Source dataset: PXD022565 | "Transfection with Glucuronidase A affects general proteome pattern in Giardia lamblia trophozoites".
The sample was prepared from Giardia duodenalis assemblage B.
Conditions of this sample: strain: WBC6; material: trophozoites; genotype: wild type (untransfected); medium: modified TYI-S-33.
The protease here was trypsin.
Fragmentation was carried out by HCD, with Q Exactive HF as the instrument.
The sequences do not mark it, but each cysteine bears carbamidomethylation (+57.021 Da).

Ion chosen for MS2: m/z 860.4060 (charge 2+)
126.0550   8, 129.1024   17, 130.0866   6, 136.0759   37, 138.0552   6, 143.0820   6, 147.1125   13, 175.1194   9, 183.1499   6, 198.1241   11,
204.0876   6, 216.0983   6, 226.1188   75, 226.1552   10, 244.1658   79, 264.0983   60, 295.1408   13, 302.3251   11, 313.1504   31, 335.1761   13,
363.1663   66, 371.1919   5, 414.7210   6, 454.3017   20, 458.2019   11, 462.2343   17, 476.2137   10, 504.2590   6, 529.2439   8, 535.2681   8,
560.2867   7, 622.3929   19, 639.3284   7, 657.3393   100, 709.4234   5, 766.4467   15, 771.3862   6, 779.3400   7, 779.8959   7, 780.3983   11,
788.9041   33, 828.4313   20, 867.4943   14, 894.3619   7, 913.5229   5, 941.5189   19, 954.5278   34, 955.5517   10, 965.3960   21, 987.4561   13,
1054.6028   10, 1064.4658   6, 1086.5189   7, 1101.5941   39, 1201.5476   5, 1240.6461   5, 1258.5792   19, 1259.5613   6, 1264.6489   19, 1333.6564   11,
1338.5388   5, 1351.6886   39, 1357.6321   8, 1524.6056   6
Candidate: [Carbamyl]-GYVVGDVTNDPPVGCK [0.85]
Monoisotopic mass: 1718.7934 Da; Error: +2.4 ppm; Bonds covered: 9 of 15; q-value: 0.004; Measured neutral mass: 1718.797 Da
What each peak is: y(1)-H2O (129.1024), y(1)-NH3 (130.0866), imm(Y) (136.0759), y(1) (147.1125), b(2) (264.0983), a(3) (335.1761), b(3) (363.1663), internal VVGD (371.1919), b(4) (462.2343), y(5) (560.2867), y(6) (657.3393), y(9) (987.4561), y(10) (1086.5189), y(11) (1201.5476), y(12) (1258.5792), y(13) (1357.6321)